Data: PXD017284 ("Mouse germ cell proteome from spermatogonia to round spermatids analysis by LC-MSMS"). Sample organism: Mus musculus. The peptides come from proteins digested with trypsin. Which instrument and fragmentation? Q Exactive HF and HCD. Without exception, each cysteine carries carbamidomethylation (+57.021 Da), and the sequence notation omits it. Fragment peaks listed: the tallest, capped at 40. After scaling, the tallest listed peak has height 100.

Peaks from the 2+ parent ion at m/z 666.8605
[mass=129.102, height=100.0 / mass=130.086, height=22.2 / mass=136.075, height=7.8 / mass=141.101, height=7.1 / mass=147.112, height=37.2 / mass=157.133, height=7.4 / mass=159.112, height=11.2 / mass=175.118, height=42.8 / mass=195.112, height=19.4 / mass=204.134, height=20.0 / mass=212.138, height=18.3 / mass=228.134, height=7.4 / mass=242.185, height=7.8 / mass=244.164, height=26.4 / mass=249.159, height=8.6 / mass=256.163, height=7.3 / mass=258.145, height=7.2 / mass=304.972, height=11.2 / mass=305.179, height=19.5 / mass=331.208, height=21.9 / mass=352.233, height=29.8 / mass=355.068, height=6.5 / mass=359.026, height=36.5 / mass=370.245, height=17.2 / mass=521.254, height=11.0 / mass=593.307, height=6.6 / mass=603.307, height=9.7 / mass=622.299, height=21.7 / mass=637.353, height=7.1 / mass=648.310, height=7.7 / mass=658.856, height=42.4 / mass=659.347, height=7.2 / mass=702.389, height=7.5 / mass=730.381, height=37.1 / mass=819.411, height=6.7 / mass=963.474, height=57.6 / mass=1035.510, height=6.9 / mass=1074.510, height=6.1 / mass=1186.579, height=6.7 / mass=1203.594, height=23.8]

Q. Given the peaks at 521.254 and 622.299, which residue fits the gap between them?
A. For a gap of 101.045, the match is threonine (T), with residue mass 101.048.

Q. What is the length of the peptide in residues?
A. Length: 12 residues.

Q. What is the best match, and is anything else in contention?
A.
#1 KLQPMITSETGK [99%]

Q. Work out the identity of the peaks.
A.
129.102	y1-H2O
963.474	y9
147.112	y1
352.233	b3-H2O
130.086	y1-NH3
622.299	y6
204.134	y2
305.179	y3
370.245	b3
521.254	y5
242.185	b2
1074.510	y10-NH3